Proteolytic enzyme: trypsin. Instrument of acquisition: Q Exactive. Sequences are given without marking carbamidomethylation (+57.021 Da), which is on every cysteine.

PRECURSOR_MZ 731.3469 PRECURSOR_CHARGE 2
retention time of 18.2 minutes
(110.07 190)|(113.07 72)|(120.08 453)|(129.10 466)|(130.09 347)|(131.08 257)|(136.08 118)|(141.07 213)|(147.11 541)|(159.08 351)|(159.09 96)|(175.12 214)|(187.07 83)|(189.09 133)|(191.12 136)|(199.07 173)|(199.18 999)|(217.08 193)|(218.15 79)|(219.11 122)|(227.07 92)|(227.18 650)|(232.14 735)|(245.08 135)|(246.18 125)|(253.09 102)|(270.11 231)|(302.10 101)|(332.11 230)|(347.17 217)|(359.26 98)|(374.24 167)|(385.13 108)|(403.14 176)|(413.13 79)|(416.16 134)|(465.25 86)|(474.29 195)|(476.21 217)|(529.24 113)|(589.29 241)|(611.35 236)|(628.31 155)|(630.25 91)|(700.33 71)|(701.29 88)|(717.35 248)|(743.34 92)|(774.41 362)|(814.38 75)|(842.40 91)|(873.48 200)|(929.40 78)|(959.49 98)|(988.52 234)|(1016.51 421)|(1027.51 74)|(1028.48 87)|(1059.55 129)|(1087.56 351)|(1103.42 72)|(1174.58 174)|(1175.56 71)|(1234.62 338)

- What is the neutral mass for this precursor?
  1460.679 Da [(m/z − 1.00728) × 2].

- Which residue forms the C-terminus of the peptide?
  K = lysine.

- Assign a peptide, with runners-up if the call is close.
  ASEDADVYHDLVK [confident, 99%]

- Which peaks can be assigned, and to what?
  imm H 110.07, y1-H2O 129.10, y1-NH3 130.09, a2 131.08, imm Y 136.08, b2-H2O 141.07, y1 147.11, b2 159.08, y2 246.18, b3-H2O 270.11, internal DAD 302.10, internal SED 332.11, y3 359.26, b4-H2O 385.13, b4 403.14, internal YHD 416.16, internal HDLV 465.25, y4 474.29, y5 611.35, y6 774.41, y7 873.48, y8 988.52, y9 1059.55, b10 1103.42, y10 1174.58

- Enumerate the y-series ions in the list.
  y1, y2, y3, y4, y5, y6, y7, y8, y9 and y10.

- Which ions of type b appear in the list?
  b2, b4 and b10.

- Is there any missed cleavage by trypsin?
  None.

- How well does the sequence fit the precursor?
  The calculated m/z comes out at 731.3464, for an error of +0.6 ppm.